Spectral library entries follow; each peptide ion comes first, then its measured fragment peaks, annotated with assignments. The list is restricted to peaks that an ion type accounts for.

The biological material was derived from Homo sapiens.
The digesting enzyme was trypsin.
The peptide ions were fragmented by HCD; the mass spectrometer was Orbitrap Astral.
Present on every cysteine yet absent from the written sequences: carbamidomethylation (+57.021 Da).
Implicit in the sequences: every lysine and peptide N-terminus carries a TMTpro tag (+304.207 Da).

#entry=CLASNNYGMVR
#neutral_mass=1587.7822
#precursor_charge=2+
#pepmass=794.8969
ProductMz,I,ion
112.086,81,Imm-R-NH3
136.075,152,Imm-Y
158.092,119,y1-NH3
175.119,999,y1
257.160,113,y2-NH3
305.215,124,tag ion
388.204,113,y3-NH3
437.248,147,a1
451.198,113,internal YGMV
462.248,145,y4
465.244,409,b1
550.334,79,a2
578.327,188,b2
608.280,101,y5-NH3
625.314,125,y5
649.364,295,b3
718.387,105,b4-H2O
722.330,229,y6-NH3
736.405,171,b4
739.361,195,y6
786.381,79,p-NH3 2+
836.373,201,y7-NH3
850.440,190,b5
853.399,141,y7
940.425,316,y8
964.479,241,b6
1011.462,219,y9
1124.553,278,y10
1184.564,153,b8
1414.663,167,b10
Estimated probability: 0.99

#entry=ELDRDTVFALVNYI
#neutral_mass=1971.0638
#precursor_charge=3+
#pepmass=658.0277
ProductMz,I,ion
120.080,156,Imm-F
136.075,999,Imm-Y
185.129,35,internal AL
214.119,44,internal VN
295.164,91,y2
327.204,46,internal LVN
567.305,214,b7 2+
640.841,427,b8 2+
646.847,39,y11-H2O 2+
662.365,194,b3
676.360,739,b9 2+
732.905,671,b10 2+
782.443,166,b11 2+
839.459,244,y7
1280.686,44,b8
1351.724,147,b9
Estimated probability: 0.99